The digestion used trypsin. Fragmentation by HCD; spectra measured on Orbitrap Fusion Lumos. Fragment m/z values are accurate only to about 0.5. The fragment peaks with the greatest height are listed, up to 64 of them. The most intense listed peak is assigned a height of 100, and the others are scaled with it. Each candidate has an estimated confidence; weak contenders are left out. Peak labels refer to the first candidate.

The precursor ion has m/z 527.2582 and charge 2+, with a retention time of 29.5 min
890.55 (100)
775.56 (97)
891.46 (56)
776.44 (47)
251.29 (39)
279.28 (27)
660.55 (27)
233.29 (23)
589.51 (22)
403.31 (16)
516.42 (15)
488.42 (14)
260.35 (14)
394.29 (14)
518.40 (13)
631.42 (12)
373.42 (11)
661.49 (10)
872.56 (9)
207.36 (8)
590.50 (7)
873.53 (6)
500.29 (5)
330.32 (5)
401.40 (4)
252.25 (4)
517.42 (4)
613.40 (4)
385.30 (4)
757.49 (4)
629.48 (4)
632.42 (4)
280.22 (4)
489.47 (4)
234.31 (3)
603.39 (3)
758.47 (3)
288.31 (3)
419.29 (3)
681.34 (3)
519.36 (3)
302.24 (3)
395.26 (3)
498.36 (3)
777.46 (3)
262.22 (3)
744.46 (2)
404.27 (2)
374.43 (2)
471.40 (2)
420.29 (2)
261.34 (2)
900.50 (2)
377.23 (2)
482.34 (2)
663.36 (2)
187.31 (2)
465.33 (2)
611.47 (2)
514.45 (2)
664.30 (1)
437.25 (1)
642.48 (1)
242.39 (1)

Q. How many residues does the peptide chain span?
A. 9 residues in total.

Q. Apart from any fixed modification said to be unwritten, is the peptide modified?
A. No reportable modification.

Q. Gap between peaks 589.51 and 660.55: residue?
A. Gap 71.04: alanine (A), residue mass 71.04.

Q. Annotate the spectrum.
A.
- 260.35: y2
- 373.42: y3
- 488.42: y4
- 589.51: y5
- 660.55: y6
- 775.56: y7
- 890.55: y8
- 279.28: b2
- 394.29: b3
- 465.33: b4
- 681.34: b6
- 471.40: y4-NH3
- 757.49: y7-H2O
- 872.56: y8-H2O
- 663.36: b6-H2O
- 251.29: a2
- 518.40: prec-H2O 2+
- 374.43: y3 isotope
- 395.26: b3 isotope
- 489.47: y4 isotope
- 590.50: y5 isotope
- 661.49: y6 isotope
- 776.44: y7 isotope
- 891.46: y8 isotope

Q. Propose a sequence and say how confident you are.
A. YDDATDIIK (confidence 99%)